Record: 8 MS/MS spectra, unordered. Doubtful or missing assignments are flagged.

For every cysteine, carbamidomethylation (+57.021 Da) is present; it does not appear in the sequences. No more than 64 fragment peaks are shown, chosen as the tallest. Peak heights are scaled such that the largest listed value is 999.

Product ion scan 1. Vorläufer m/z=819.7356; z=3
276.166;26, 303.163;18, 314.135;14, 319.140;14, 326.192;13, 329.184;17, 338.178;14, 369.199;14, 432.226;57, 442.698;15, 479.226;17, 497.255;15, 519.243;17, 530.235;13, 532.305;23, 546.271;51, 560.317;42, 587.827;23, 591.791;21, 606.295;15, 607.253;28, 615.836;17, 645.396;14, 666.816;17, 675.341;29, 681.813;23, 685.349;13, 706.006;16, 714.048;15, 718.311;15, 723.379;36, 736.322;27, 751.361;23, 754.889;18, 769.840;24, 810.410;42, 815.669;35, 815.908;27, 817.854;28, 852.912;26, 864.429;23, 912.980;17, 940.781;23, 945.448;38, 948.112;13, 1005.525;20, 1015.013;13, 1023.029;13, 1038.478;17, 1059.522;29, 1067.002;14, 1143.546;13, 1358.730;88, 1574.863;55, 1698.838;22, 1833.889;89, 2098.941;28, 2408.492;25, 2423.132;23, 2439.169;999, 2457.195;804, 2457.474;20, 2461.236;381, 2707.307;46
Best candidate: QPVGNQEMENLKWEVDQKER
Match confidence: fairly confident
Formula: C104H165N31O36S | Error: +3.9 ppm | Intensity explained: 8% | Backbone bonds with an ion: 6 of 19 | Protein's organism: Homo sapiens
Fragment assignments: 338.178 is y5++, 479.226 is b5-NH3, 560.317 is y4, 606.295 is b6-H2O, 675.341 is y5, 736.322 is b7-NH3, 852.912 is y13++, 1038.478 is y16++, 1067.002 is y17++, 1833.889 is y14

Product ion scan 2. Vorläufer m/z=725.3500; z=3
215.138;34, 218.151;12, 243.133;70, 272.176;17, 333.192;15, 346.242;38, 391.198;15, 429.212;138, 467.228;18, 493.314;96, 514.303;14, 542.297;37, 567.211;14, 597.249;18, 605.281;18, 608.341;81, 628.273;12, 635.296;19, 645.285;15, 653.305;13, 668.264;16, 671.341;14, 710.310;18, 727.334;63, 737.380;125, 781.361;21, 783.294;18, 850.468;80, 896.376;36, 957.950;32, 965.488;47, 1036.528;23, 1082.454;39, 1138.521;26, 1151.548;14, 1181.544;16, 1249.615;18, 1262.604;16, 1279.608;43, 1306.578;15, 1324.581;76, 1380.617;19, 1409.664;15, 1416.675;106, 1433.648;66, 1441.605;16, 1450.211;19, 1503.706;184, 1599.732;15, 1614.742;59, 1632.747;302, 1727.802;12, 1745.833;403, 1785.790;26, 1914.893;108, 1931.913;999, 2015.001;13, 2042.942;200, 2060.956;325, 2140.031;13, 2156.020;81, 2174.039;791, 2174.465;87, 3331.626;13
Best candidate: IEWLESHQDADIEDFKAK
Match confidence: confident
Formula: C97H144N24O33 | Error: -2.1 ppm | Intensity explained: 86% | Backbone bonds with an ion: 16 of 17 | Protein's organism: Homo sapiens
Fragment assignments: 215.138 is a2, 218.151 is y2, 243.133 is b2, 346.242 is y3, 391.198 is int. DFK, 429.212 is b3, 467.228 is int. LESH, 493.314 is y4, 514.303 is a4, 542.297 is b4, 605.281 is b10++, 608.341 is y5, 671.341 is b5, 737.380 is y6, 850.468 is y7, 957.950 is y16-NH3++, 965.488 is y8, 1036.528 is y9, 1138.521 is b9, 1151.548 is y10, 1262.604 is y11-NH3, 1279.608 is y11, 1306.578 is b11-H2O, 1324.581 is b11, 1416.675 is y12, 1503.706 is y13, 1614.742 is y14-H2O, 1632.747 is y14, 1727.802 is y15-H2O, 1745.833 is y15, 1914.893 is y16-NH3, 1931.913 is y16, 2042.942 is y17-H2O, 2060.956 is y17, 2174.039 is prec

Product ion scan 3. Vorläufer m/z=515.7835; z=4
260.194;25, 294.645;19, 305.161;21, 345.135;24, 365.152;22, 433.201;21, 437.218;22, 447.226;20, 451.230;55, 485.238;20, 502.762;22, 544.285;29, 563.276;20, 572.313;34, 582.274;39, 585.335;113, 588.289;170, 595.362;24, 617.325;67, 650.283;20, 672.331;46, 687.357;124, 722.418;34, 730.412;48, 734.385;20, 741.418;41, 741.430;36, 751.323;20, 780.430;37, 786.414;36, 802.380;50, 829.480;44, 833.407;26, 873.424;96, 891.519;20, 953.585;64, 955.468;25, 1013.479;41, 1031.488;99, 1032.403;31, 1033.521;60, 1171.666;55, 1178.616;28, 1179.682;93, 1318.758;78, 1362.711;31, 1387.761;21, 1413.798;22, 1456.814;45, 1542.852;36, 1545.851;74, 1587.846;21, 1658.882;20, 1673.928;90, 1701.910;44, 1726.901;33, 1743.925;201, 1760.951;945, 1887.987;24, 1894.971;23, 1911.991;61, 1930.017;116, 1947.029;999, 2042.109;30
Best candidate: LWSNSHRPELVRPALER
Match confidence: confident
Formula: C91H146N30O25 | Error: -1.3 ppm | Intensity explained: 61% | Backbone bonds with an ion: 9 of 16 | Protein's organism: Homo sapiens
Fragment assignments: 585.335 is y5, 588.289 is b5, 741.430 is y6, 780.430 is y13++, 953.585 is y8, 1179.682 is y10, 1318.758 is y11-NH3, 1542.852 is y13-NH3, 1673.928 is y14, 1743.925 is y15-NH3, 1760.951 is y15, 1930.017 is y16-NH3, 1947.029 is y16

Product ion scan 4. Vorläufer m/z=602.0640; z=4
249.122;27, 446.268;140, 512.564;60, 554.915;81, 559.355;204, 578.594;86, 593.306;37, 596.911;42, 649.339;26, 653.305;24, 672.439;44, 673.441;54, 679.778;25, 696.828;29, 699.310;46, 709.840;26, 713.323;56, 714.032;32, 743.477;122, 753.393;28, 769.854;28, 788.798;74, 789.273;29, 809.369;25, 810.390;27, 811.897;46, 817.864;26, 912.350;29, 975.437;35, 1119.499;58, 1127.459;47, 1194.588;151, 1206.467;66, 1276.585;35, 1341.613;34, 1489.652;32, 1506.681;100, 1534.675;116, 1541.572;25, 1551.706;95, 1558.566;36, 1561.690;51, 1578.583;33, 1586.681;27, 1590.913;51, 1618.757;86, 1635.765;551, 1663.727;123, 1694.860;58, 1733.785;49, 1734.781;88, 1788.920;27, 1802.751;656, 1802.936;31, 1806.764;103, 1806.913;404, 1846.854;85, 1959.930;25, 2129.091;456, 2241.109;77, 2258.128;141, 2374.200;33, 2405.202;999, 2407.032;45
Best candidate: GSLQDACWTLALCWALLLWK
Match confidence: tentative
Fragment assignments: 446.268 is y3, 559.355 is y4, 672.439 is y5, 743.477 is y6, 1846.854 is b16, 1959.930 is b17, 2405.202 is prec

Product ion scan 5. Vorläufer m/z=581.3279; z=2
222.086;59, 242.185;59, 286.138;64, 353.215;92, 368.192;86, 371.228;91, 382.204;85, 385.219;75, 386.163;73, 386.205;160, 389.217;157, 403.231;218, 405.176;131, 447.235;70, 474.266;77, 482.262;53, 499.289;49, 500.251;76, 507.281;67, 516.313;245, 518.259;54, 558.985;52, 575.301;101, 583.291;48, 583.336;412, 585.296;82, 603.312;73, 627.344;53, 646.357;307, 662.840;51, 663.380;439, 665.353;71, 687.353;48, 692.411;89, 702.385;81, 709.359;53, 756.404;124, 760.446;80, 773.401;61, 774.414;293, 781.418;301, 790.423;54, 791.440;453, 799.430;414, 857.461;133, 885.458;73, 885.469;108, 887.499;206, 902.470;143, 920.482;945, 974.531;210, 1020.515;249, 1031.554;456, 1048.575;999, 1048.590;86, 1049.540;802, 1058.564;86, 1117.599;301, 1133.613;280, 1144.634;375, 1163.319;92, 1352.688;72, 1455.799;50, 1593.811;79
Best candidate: IKEQFLQQK
Match confidence: confident
Formula: C53H88N14O15 | Error: -12.1 ppm | Intensity explained: 49% | Backbone bonds with an ion: 7 of 8 | Protein's organism: Homo sapiens
Fragment assignments: 242.185 is b2, 353.215 is b3-H2O, 371.228 is b3, 385.219 is y3-H2O, 386.205 is y3-NH3, 389.217 is int. QFL, 403.231 is y3, 405.176 is int. EQF, 482.262 is b4-NH3, 499.289 is b4, 516.313 is y4, 518.259 is int. EQFL, 646.357 is b5, 663.380 is y5, 774.414 is y6-NH3, 791.440 is y6, 887.499 is b7, 902.470 is y7-H2O, 920.482 is y7, 1031.554 is y8-NH3, 1048.575 is y8

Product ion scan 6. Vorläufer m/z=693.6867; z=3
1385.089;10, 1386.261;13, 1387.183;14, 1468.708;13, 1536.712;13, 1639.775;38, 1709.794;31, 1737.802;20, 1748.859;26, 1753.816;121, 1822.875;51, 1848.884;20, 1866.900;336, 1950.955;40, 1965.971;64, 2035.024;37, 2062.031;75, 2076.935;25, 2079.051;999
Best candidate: no confident match

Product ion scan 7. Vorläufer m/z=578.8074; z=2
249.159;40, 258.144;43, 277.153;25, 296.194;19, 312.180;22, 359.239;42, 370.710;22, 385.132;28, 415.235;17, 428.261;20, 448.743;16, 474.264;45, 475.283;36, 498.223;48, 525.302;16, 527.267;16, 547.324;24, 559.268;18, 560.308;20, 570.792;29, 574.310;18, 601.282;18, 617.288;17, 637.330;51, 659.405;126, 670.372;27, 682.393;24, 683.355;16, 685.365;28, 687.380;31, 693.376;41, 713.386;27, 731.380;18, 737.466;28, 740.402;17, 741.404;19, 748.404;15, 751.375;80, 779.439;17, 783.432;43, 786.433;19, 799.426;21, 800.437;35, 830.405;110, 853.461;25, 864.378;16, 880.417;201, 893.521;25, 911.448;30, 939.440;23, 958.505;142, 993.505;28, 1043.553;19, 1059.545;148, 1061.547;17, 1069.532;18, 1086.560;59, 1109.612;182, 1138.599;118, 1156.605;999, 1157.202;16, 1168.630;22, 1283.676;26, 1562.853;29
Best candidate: unknown

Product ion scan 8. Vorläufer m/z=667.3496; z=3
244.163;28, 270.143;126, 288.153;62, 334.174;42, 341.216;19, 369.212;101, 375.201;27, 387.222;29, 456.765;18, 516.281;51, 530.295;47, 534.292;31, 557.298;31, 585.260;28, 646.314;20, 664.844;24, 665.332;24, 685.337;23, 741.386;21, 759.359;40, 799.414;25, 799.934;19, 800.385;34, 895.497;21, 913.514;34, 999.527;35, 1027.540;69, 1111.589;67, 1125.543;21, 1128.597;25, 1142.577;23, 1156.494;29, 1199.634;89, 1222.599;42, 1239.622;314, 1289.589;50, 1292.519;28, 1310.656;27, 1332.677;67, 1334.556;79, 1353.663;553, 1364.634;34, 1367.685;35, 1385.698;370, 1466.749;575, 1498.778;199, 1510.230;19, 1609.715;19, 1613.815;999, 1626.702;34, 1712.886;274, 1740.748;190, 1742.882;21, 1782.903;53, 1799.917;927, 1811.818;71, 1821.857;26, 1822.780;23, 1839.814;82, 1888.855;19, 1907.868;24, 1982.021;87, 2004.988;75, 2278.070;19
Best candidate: SISVFINPDDVTRPHFR
Match confidence: confident
Formula: C90H138N26O26 | Error: -0.3 ppm | Intensity explained: 66% | Backbone bonds with an ion: 9 of 16 | Protein's organism: Homo sapiens
Fragment assignments: 270.143 is b3-H2O, 288.153 is b3, 334.174 is int. SVF, 369.212 is b4-H2O, 375.201 is int. FIN, 387.222 is b4, 456.765 is y7++, 516.281 is b5-H2O, 534.292 is b5, 895.497 is y7-NH3, 1027.540 is y8, 1125.543 is y9-NH3, 1142.577 is y9, 1222.599 is y10-NH3, 1239.622 is y10, 1353.663 is y11, 1466.749 is y12, 1613.815 is y13, 1712.886 is y14, 1782.903 is y15-NH3, 1799.917 is y15

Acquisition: Species sampled: Homo sapiens. Protease: trypsin. These spectra were measured on Q Exactive. The peak lists were processed by MaxQuant, which moves fragments of known charge to their 1+ m/z.